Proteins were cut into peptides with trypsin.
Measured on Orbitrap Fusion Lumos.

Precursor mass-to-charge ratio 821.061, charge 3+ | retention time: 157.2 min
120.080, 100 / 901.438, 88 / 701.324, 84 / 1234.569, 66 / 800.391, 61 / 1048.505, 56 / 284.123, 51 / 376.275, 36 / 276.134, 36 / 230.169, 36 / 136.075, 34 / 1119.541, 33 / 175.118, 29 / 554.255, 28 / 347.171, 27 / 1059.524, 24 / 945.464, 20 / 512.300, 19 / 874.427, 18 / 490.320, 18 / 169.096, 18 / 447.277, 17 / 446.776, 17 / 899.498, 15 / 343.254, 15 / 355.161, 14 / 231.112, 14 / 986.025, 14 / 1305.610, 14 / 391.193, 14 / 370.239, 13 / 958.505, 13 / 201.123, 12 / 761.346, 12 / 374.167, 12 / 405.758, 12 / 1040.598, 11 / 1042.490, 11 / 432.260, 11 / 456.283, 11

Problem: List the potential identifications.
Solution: AGFALDEGLANPADAFTVFYSER
Est. probability: 0.99

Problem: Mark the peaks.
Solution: 120.08: imm. F | 136.08: imm. Y | 169.10: internal PA | 175.12: y1 | 201.12: internal TV | 276.13: b3 | 284.12: internal PAD | 347.17: b4 | 355.16: internal PADA | 374.17: y3-NH3 | 391.19: y3 | 554.26: y4 | 701.32: y5 | 761.35: b8 | 800.39: y6 | 874.43: b9 | 901.44: y7 | 945.46: b10 | 1042.49: b11-NH3 | 1048.51: y8 | 1119.54: y9 | 1234.57: y10 | 1305.61: y11

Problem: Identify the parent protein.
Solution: N-acyl-aliphatic-L-amino acid amidohydrolase (GFUS, A0ABI8A0W7), residues 219 to 241.

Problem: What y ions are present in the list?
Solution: y1, y3, y4, y5, y6, y7, y8, y9, y10 and y11.